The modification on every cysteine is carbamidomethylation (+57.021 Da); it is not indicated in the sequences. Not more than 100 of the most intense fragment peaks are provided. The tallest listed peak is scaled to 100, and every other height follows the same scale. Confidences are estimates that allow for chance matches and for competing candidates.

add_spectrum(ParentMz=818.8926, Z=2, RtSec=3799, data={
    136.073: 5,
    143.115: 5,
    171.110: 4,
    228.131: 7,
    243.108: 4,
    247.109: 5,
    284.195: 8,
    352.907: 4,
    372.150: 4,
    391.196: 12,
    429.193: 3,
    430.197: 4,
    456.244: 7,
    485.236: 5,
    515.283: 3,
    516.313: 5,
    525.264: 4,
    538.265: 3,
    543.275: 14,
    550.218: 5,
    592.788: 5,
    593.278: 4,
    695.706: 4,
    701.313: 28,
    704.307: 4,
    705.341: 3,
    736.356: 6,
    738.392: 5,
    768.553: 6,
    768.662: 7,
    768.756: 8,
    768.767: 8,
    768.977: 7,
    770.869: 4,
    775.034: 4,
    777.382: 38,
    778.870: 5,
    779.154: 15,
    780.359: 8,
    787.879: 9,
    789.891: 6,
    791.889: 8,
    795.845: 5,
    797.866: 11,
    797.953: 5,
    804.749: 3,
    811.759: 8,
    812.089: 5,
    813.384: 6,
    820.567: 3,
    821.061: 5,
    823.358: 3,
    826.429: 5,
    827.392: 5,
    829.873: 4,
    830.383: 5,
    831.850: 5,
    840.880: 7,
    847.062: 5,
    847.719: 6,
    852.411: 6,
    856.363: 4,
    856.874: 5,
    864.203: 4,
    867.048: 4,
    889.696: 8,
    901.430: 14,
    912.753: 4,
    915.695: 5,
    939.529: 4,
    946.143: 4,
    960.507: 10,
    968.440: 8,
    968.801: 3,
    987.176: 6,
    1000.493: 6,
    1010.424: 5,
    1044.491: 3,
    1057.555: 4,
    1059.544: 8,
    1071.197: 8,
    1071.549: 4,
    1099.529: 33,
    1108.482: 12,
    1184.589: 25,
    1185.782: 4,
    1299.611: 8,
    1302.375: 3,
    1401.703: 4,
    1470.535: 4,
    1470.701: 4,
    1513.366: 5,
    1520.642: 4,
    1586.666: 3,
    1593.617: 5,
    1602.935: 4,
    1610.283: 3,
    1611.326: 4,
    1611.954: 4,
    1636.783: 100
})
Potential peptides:
- INYFPANIMPDEGR, probability 0.90
Precursor error: -0.5 ppm | Intensity explained: 22% | Backbone bonds with an ion: 4 of 13 | Protein's organism: Cuniculiplasma divulgatum | Measured neutral mass: 1635.771 Da
Labelled peaks: 704.307 y6+ | 1099.529 y10+ | 705.341 y12++ | 228.131 b2+ | 391.196 b3+ | 538.265 b4+ | 1636.783 p+ | 136.073 imm Y

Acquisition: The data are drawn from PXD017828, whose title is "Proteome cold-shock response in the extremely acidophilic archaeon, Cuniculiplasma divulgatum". Material from Cuniculiplasma divulgatum was analysed. Recorded for this sample: strain: S5 (JCM 30642T); material: cells; medium: modified DSMZ medium 88. Proteins were cut into peptides with trypsin.